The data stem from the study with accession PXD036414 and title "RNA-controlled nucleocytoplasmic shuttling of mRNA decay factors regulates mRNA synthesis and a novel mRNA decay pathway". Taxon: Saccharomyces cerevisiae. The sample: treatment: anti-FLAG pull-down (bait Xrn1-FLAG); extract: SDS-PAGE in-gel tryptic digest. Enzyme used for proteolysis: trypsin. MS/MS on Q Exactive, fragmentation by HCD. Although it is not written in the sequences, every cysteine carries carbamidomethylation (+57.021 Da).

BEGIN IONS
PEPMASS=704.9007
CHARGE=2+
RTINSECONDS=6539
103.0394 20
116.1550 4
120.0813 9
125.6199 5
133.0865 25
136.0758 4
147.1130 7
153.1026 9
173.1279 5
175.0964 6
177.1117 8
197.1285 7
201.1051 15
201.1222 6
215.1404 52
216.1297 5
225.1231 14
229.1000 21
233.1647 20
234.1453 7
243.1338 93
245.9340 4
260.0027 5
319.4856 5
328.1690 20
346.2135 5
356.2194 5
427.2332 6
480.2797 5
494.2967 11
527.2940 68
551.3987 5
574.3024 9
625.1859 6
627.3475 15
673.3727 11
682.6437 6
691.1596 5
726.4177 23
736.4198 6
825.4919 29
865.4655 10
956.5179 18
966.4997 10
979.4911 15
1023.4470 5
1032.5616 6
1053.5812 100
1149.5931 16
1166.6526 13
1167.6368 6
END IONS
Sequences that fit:
  ELLPMVVFVFSK (99%)
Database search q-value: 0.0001
Observed mass: 1407.787 Da
What each peak is:
120.08  F immonium
147.11  y1
201.11  int. PM-CO
215.14  a2
225.12  b2-H2O
229.10  int. PM
234.15  y2
243.13  b2
328.17  int. PMV
346.21  int. VVF
356.22  b3
480.28  y4
527.29  y9²⁺
574.30  int. PMVVF
627.35  y5
673.37  int. PMVVFV
726.42  y6
825.49  y7
956.52  y8
1053.58  y9
1166.65  y10